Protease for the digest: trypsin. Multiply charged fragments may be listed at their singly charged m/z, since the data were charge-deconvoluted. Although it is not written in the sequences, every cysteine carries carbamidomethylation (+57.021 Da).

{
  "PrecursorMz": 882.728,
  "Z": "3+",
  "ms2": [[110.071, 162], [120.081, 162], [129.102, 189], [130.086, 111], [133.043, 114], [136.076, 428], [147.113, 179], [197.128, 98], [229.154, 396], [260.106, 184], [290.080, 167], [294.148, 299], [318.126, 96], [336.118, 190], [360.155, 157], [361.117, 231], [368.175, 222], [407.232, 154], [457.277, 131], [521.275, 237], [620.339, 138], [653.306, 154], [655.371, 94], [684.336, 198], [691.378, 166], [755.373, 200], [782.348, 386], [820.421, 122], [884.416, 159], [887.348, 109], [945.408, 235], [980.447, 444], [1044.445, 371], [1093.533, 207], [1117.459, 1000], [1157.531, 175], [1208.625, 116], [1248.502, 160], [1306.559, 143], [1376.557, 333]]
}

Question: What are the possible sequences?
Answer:
* MVHN(deam)GIEYGDMQLICEAYNLM(ox)K, probability 95%

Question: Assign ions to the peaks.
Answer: b10 1117.46, y8-CH4SO 980.45, imm(Y) 136.08, b7 782.35, y8 1044.45, b12 1376.56, y2 294.15, y4 521.28, b8 945.41, int. CEA 361.12, b3 368.18, y9-CH4SO 1093.53, y6 755.37, y5 684.34, int. YGD 336.12, y1-H2O 129.10, int. MQ 260.11, y1 147.11, y9 1157.53, int. CE 290.08, y6-CH4SO 691.38, imm(H) 110.07, b11 1248.50, y7 884.42, y3 407.23, b6 653.31, y5-CH4SO 620.34, y4-CH4SO 457.28, y7-CH4SO 820.42, imm(C(cam)) 133.04, y1-NH3 130.09

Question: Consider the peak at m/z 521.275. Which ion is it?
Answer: Ion y4 is the peak at m/z 521.275: the last 4 residues (NLMK), charge 1+.

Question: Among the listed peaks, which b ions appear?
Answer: b3, b6, b7, b8, b10, b11 and b12.